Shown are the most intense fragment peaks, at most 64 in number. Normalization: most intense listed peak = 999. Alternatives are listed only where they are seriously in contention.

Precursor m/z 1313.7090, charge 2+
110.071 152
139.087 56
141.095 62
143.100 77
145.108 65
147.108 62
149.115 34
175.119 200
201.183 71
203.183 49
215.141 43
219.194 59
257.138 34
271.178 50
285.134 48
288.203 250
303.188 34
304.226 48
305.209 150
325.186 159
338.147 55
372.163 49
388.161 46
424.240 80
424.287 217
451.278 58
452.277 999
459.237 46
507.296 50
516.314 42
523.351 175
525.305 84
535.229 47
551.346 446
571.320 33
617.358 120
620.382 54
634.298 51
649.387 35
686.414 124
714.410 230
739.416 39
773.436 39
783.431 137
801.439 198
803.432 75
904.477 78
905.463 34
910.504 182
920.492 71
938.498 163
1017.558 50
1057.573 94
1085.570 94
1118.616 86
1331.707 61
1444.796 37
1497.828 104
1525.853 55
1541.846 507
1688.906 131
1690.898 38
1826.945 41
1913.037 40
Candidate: [iTRAQ8plex]-FVYSHFPINVTLTGETVEIR [99%]
Mods: an iTRAQ 8-plex tag on the N-terminus; Formula: C115[13C]7H188N29[15N]O34; Mass error: -2.9 ppm; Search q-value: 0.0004; Protein's organism: Phaeodactylum tricornutum; Precursor neutral mass: 2625.403 Da; Residues the ladder does not order: N9-V10, G14-E15, V17-E18
Peaks accounted for: 452.277 b_1, 1541.846 y_14, 551.346 b_2, 288.203 y_2, 714.410 b_3, 424.287 a_1, 175.119 y_1, 801.439 b_4, 910.504 a_5, 523.351 a_2, 938.498 b_5, 325.186 internal PIN, 110.071 imm. H, 305.209 whole tag, 783.431 b_4-18, 1688.906 y_15, 686.414 a_3, 617.358 y_5, 1057.573 a_6, 1085.570 b_6, 1118.616 y_10, 525.305 internal PINVT, 904.477 y_8, 803.432 y_7, 920.492 b_5-18, 1331.707 y_12, 271.178 y_2-17, 1017.558 y_9, 372.163 internal SHF, 285.134 internal HF, 535.229 internal YSHF, 388.161 internal YSH, 516.314 y_4, 1913.037 y_17, 1444.796 y_13, 257.138 internal HF-28

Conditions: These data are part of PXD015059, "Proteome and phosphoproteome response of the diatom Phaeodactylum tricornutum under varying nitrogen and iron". Derived from Phaeodactylum tricornutum. The sample: material: cells. The protein sample was treated with trypsin for digestion. Measured on LTQ Orbitrap Velos.